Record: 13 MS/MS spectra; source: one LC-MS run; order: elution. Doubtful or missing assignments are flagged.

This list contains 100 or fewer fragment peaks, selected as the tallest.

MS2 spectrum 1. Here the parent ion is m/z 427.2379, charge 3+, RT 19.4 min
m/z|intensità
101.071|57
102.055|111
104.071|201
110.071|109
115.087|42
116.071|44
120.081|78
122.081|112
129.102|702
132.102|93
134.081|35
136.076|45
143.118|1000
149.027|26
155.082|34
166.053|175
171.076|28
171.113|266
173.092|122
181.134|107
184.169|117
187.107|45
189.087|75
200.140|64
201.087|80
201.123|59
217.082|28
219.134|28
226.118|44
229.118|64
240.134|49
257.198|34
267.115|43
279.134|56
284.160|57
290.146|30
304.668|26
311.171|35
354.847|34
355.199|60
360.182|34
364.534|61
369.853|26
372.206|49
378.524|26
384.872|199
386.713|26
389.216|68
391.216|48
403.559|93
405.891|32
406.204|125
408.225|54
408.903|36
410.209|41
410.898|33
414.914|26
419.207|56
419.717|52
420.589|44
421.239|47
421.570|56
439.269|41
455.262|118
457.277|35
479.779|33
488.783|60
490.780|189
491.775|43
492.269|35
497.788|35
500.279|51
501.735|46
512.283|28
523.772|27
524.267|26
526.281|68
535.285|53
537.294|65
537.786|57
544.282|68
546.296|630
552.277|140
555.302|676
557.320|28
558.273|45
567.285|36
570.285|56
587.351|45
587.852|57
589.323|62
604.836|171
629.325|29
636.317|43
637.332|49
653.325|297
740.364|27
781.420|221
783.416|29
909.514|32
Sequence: no reliable match

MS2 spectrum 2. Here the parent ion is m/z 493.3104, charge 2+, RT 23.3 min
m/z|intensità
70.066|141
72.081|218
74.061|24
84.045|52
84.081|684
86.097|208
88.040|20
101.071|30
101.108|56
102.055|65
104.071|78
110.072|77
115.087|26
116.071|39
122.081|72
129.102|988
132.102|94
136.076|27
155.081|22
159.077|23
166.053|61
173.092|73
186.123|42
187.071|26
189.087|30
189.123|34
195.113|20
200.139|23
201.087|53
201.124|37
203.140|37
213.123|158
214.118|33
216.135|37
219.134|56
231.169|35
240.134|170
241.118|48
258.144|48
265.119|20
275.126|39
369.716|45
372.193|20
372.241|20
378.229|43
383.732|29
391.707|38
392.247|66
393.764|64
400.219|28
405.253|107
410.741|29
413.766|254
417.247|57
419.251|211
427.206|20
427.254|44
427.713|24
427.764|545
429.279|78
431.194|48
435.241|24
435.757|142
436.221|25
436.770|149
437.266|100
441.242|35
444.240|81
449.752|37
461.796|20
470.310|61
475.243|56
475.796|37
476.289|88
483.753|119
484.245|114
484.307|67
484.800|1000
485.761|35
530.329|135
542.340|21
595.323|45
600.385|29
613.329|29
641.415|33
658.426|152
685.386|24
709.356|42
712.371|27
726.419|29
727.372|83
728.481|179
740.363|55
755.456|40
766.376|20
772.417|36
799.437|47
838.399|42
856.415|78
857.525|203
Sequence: KEKRLQAL 0.95
Fragment ions:
y1+	132.102
y2+	203.140
y5+	600.385
y6+	728.481
y7+	857.525
b2+	258.144
b4+	542.340
b6++	392.247
b7++	427.764
y4-NH3+	427.254
b2-H2O+	240.134
b2-NH3+	241.118
b6-NH3++	383.732
b7-NH3++	419.251
a1+	101.108
parent-H2O++	484.307
parent-NH3++	484.800
E-H2O immonium	84.045
K-NH3 immonium	84.081
L/I immonium	86.097
Q immonium	101.071
E immonium	102.055

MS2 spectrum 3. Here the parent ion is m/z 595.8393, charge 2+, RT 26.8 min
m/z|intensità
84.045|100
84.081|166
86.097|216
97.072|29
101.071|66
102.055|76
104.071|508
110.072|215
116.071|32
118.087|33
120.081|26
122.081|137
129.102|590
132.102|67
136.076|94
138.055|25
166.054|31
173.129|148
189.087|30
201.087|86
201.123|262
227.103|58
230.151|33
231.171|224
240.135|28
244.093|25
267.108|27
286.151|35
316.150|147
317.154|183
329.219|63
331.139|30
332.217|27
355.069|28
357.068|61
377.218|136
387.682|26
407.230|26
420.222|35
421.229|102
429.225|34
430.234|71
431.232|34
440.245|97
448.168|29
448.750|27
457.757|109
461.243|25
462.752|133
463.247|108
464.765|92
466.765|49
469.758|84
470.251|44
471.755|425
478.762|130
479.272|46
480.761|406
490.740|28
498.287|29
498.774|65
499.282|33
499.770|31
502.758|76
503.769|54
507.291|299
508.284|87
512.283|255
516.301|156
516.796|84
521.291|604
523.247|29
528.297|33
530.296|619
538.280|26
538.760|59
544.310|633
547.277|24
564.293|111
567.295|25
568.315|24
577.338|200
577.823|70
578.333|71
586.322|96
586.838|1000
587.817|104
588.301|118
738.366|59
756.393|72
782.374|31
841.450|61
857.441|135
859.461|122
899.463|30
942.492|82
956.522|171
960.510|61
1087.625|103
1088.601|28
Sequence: unknown

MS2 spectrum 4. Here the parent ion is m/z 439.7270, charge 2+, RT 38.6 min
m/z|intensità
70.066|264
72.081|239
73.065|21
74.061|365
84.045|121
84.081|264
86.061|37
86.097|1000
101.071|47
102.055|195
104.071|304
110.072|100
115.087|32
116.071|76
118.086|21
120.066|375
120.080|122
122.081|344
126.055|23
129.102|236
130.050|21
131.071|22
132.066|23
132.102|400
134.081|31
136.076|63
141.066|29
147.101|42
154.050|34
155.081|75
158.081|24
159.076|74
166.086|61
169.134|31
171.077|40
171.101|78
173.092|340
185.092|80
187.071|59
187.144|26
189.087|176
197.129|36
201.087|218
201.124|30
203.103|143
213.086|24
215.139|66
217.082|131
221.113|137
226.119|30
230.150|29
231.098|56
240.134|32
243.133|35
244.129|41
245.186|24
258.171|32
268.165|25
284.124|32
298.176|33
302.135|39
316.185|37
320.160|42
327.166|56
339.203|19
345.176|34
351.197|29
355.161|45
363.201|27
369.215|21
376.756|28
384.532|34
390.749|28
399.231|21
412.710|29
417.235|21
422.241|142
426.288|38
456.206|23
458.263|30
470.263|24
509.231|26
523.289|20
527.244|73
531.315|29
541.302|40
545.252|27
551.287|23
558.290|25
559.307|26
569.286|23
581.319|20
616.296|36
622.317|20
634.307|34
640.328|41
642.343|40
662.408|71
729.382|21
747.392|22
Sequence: unknown

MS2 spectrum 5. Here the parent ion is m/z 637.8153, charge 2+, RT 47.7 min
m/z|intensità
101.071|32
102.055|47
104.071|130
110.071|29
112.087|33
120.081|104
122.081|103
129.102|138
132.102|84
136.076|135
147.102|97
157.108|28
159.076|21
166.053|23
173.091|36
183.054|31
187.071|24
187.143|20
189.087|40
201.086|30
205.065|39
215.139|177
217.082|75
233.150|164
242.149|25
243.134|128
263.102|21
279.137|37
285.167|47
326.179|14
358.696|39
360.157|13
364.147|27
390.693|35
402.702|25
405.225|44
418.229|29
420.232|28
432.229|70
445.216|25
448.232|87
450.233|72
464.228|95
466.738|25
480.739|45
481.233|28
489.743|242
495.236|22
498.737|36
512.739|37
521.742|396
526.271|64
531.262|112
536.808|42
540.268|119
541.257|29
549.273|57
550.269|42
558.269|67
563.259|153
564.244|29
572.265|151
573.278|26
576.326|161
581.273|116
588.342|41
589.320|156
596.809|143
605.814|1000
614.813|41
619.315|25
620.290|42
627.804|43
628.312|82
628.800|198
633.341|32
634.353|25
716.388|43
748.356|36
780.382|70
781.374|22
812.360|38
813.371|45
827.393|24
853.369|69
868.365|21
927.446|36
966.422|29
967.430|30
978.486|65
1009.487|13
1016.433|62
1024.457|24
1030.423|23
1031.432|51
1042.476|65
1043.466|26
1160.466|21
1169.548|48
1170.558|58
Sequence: RQYKGM[Oxidation]FDTL 0.98
Fragment ions:
y1+	132.102
y2+	233.150
y7+	827.393
b2+	285.167
b3+	448.232
b4+	576.326
b5+	633.341
b6+	780.382
b6++	390.693
b7+	927.446
b7++	464.228
b8+	1042.476
b8++	521.742
b9++	572.265
y2-H2O+	215.139
b8-H2O+	1024.457
b8-H2O++	512.739
b9-H2O++	563.259
a3+	420.232
parent-CH4SO++	605.814
parent-H2O++	628.800
internal FDT	364.147
Q immonium	101.071
R-NH3 immonium	112.087
F immonium	120.081
Y immonium	136.076

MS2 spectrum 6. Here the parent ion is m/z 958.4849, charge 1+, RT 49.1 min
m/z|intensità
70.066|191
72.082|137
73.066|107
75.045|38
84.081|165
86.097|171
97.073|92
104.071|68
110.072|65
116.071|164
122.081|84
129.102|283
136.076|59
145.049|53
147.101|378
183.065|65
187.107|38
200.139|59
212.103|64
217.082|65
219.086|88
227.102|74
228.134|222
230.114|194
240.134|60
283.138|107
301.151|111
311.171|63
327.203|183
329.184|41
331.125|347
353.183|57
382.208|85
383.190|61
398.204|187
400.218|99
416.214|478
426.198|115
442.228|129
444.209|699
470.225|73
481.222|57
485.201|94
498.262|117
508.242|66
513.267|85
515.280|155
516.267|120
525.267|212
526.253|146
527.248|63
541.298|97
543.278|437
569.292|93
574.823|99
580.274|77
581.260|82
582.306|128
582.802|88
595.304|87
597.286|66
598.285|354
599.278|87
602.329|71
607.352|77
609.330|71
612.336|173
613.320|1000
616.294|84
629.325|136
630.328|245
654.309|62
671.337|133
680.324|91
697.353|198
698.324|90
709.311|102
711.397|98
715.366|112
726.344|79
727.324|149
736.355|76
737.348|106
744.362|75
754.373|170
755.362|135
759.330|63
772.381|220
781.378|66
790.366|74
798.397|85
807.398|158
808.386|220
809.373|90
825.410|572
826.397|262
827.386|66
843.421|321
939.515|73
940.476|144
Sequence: SENLVQTAP 0.95
Fragment ions:
y1+	116.071
y2+	187.107
y4+	416.214
y5+	515.280
b2+	217.082
b3+	331.125
b4+	444.209
b5+	543.278
b6+	671.337
b7+	772.381
b8+	843.421
y4-H2O+	398.204
b4-H2O+	426.198
b5-H2O+	525.267
b5-NH3+	526.253
b6-NH3+	654.309
b7-H2O+	754.373
b7-NH3+	755.362
b8-H2O+	825.410
b8-NH3+	826.397
parent-H2O+	940.476
internal QTA-H2O	283.138
internal QTA	301.151
internal VQT-H2O	311.171
internal NLV	327.203
internal VQT	329.184
internal VQTA	400.218
P immonium	70.066
V immonium	72.082
L/I immonium	86.097

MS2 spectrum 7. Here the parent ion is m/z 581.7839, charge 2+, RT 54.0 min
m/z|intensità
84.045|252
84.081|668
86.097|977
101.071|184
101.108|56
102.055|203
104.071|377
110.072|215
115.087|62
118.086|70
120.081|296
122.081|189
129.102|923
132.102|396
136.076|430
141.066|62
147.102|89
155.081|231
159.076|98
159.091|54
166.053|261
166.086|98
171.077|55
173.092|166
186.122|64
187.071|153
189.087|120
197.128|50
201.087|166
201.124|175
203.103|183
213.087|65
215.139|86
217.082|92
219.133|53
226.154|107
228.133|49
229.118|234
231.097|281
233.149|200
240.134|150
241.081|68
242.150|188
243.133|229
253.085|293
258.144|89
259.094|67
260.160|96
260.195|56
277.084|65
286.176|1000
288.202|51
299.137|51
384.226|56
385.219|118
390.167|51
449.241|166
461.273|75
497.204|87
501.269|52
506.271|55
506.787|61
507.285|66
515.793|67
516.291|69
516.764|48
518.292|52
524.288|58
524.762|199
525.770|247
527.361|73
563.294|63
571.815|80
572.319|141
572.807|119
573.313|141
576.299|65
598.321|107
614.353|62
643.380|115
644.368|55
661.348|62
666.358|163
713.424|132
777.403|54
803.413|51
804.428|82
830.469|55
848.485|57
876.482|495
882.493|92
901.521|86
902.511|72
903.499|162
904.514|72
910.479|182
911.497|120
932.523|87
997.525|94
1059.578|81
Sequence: VERPPSPFSM[Oxidation] 0.65 or another sequence or form 0.35
Fragment ions:
y1+	166.053
y2+	253.085
y4+	497.204
b2+	229.118
b3+	385.219
b6+	666.358
b8+	910.479
y2-CH4SO+	189.087
a2+	201.124
E-H2O immonium	84.045
E immonium	102.055
F immonium	120.081

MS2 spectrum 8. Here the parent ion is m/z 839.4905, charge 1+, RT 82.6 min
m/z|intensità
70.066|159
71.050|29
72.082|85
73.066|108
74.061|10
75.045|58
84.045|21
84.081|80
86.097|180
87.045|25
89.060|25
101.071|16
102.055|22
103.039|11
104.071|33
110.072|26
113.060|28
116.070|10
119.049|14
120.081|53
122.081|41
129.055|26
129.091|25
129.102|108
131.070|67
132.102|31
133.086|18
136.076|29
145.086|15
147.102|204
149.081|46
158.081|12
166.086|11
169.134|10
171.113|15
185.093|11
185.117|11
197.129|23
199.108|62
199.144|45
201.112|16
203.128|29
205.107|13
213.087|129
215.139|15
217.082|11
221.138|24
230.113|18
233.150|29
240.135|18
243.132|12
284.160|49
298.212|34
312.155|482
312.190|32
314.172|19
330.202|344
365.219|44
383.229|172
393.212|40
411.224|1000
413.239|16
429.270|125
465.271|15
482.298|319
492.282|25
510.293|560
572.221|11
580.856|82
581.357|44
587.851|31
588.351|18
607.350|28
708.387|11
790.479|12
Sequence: PDVVVPTL 0.95
Fragment ions:
y1+	132.102
y2+	233.150
y3+	330.202
y4+	429.270
b2+	213.087
b3+	312.155
b4+	411.224
b5+	510.293
b6+	607.350
b7+	708.387
y2-H2O+	215.139
y3-H2O+	312.190
b4-H2O+	393.212
b5-H2O+	492.282
a2+	185.093
a3+	284.160
a4+	383.229
a5+	482.298
internal VP-CO	169.134
internal PT-CO	171.113
internal VP	197.129
internal PT	199.108
internal VV	199.144
internal VVV	298.212
internal DVV	314.172
internal DVVV	413.239
P immonium	70.066
V immonium	72.082
T immonium	74.061
L/I immonium	86.097

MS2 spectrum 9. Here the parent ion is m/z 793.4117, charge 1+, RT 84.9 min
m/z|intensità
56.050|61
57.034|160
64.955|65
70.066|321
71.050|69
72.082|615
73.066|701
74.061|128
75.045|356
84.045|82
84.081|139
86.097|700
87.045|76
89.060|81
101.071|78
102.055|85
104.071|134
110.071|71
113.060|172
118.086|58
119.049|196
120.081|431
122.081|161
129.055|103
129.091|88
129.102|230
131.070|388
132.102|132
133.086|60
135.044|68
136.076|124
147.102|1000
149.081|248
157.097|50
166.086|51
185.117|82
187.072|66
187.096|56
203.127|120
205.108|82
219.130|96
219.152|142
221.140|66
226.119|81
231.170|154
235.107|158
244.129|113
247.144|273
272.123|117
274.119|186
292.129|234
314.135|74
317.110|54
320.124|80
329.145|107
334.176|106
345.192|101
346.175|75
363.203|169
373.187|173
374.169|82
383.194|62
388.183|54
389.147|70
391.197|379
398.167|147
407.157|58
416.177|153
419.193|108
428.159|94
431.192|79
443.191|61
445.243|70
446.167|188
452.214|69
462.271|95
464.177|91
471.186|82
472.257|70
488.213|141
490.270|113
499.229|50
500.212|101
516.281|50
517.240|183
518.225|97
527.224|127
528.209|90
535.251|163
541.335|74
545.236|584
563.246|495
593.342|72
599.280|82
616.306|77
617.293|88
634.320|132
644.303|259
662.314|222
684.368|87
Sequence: GDVGSFVL 0.90
Fragment ions:
y1+	132.102
y2+	231.170
b3+	272.123
b4+	329.145
b5+	416.177
b6+	563.246
b7+	662.314
b5-H2O+	398.167
b6-H2O+	545.236
b7-H2O+	644.303
a3+	244.129
a5+	388.183
a6+	535.251
a7+	634.320
internal GSF-H2O	274.119
internal GSF	292.129
internal SFV	334.176
internal VGSF	391.197
V immonium	72.082
L/I immonium	86.097
F immonium	120.081

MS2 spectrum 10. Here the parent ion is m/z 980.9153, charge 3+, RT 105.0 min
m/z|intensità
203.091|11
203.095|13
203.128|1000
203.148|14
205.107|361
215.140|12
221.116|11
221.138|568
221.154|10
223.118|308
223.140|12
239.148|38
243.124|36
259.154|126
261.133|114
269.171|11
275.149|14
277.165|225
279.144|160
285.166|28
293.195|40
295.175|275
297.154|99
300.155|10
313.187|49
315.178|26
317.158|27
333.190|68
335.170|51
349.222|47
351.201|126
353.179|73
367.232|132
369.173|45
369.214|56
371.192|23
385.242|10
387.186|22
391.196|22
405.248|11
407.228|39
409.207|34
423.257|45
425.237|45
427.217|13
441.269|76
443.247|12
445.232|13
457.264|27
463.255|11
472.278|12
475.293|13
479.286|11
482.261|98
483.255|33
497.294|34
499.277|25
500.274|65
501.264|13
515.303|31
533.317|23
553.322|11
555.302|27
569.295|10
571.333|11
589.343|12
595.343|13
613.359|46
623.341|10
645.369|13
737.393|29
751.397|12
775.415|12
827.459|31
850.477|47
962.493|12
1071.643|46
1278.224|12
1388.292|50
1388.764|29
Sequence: none found

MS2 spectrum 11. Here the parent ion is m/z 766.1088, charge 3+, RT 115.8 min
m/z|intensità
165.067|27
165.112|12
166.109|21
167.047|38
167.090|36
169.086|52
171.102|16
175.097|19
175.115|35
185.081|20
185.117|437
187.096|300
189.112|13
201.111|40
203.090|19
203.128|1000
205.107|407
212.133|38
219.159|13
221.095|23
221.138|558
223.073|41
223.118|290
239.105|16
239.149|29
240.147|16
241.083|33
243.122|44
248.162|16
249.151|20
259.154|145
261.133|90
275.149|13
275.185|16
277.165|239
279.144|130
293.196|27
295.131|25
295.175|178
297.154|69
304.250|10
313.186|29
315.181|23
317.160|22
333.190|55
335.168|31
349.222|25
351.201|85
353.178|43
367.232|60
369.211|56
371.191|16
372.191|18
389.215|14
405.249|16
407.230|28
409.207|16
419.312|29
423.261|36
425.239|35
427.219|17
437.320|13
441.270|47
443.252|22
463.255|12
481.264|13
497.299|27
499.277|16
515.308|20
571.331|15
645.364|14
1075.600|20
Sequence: no confident match

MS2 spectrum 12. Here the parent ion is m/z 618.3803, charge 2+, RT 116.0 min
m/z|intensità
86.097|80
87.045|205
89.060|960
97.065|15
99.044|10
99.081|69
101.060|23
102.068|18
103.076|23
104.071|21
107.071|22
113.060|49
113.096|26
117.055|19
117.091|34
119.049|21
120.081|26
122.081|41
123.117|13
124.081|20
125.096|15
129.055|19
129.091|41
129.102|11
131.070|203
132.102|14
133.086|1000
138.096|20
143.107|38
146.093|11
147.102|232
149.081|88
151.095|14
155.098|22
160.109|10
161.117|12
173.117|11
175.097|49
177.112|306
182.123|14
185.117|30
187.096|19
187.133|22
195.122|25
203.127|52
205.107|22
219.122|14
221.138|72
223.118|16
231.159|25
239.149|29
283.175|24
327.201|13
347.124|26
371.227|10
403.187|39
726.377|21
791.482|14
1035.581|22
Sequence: none found

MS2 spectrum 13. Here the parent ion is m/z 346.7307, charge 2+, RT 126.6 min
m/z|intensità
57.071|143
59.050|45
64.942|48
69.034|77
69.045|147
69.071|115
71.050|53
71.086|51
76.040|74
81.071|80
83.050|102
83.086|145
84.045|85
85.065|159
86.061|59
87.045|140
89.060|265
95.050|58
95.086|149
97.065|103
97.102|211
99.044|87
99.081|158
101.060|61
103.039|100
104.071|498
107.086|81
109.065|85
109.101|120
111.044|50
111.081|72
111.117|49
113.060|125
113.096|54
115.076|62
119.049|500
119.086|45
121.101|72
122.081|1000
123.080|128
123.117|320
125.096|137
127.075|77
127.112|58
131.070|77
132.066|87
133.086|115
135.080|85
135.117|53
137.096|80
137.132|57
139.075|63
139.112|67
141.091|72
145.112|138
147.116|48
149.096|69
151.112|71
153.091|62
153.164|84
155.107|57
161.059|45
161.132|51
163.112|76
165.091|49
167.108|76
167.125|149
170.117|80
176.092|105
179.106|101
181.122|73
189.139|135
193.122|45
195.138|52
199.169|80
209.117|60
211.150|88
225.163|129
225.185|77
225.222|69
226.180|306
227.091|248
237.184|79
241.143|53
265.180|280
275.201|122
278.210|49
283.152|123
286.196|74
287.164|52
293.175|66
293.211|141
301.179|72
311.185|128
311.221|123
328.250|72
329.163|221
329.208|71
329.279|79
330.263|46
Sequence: not identified

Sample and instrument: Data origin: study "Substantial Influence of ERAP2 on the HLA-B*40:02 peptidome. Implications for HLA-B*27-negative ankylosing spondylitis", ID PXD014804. Species sampled: Homo sapiens. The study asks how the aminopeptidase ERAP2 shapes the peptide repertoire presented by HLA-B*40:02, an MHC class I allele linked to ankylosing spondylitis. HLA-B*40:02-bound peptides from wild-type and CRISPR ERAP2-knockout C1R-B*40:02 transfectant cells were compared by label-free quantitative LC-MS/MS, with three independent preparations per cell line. HLA class I peptides immunopurified from 1x10^9 cells with W6/32 antibody, eluted with 1% TFA, 5 kDa filtered; Reprosil C18-Aqua capillary column, 180 min 7-40% acetonitrile gradient, Q Exactive Plus data-dependent MS/MS. Conditions of this sample: strain: HMy2.C1R transfected with HLA-B*40:02; material: B lymphoblastoid cells; extract: HLA class I-bound peptides (W6/32 immunoaffinity, acid elution). The peptides were analyzed without enzymatic digestion. Ions fragmented via HCD.